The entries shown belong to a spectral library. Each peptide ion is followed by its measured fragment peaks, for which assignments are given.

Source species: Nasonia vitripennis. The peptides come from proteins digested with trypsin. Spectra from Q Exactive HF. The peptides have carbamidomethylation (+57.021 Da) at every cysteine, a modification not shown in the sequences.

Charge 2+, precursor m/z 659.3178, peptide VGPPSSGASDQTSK
127.087[7] (int(GP-CO))
129.102[6] (a2+)
147.113[4] (y1+)
155.081[8] (int(GP))
157.097[2] (b2+)
175.119[3]
215.138[3]
234.145[3] (y2+)
252.133[1] (int(GPP))
254.150[5] (b3+)
261.155[2]
303.214[11]
328.222[1]
332.192[3]
335.190[1] (y3+)
426.199[1] (int(PPSSG))
445.274[1]
463.252[4] (y4+)
532.744[9] (y11++)
572.269[6] (y12-H2O++)
581.272[100] (y12++)
601.272[1] (y13-NH3++)
609.782[7] (y13++)
650.325[1]
665.308[3] (y6+)
699.296[2]
736.348[2] (y7+)
793.372[7] (y8+)
880.399[8] (y9+)
967.430[8] (y10+)
1014.409[8]
1016.412[2]
1046.475[2] (y11-H2O+)
1064.484[38] (y11+)
1218.559[1] (y13+)
Match confidence: 0.99

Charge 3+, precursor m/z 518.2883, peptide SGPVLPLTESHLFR
120.081[44] (imm(F))
136.076[11]
145.061[10] (b2+)
155.081[9] (int(GP))
169.133[68] (int(PV-CO))
175.119[26] (y1+)
183.149[46] (int(LP-CO))
187.071[13]
197.128[52] (int(PV))
199.180[10]
211.144[31] (int(LP))
242.113[20] (b3+)
254.150[10] (int(GPV))
299.061[16]
310.211[12] (int(PVL))
313.187[21] (a4+)
341.181[12] (b4+)
351.219[13]
373.149[12]
416.297[18]
424.753[17]
435.271[10] (y3+)
445.229[13] (y7++)
453.264[13]
501.770[10] (y8++)
508.779[58]
531.325[40]
541.294[19] (y9-H2O++)
550.298[100] (y9++)
572.333[10] (y4+)
606.840[35] (y10++)
644.406[9]
659.362[21] (y5+)
701.428[38]
788.404[23] (y6+)
812.485[9]
848.498[9]
889.452[73] (y7+)
1002.531[29] (y8+)
1099.589[30] (y9+)
Match confidence: 0.99